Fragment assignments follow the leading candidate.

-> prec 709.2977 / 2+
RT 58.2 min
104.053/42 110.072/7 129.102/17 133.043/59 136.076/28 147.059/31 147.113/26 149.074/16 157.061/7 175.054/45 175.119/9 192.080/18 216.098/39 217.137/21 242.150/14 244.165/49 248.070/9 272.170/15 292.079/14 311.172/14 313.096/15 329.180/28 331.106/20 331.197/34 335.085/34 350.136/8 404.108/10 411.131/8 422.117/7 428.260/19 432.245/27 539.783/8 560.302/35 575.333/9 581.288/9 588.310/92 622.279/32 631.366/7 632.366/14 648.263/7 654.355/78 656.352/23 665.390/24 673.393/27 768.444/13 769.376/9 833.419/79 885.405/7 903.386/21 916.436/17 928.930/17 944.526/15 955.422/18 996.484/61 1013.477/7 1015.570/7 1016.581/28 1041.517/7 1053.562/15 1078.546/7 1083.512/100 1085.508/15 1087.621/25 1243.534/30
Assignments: 147.113: y1 +K; 244.165: y2 +P; 331.197: y3 +S; 432.245: y4 +T; 560.302: y5 +Q; 673.393: y6 +L; 833.419: y7 +C(+57.02); 996.484: y8 +Y; 1083.512: y9 +S; 1243.534: y10 +C(+57.02); 622.279: y10++; 175.054: b1 +(+43.01)-M; 335.085: b2 +C(+57.02); 422.117: b3 +S; 129.102: y1-H2O; 404.108: b3-H2O; 147.059: a1; 242.150: int. LQ; 248.070: int. C(+57.02)S; 411.131: int. C(+57.02)SY; 104.053: M immonium; 133.043: C(cam) immonium; 136.076: Y immonium
Candidate: (+43.01)-MC(+57.02)SYC(+57.02)LQTSPK
Chance of being right: 99%
Monoisotopic mass: 1416.5836 Da
Mass error: -1.9 ppm
Matched intensity: 52%
Cleavages seen: 10 of 10
From protein: Zinc finger MYM-type protein 4 (ZMYM4, Q5VZL5)
Position in protein: 774-784
Taxon: Homo sapiens
Residues the ladder does not order: none

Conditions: Material from Homo sapiens was analysed. Experimental condition: strain: U2OS; treatment: hydroxyurea; time: 2 h; extract: His10-SUMO-2 conjugate purification (denaturing). Enzyme: trypsin. Fragmentation by HCD.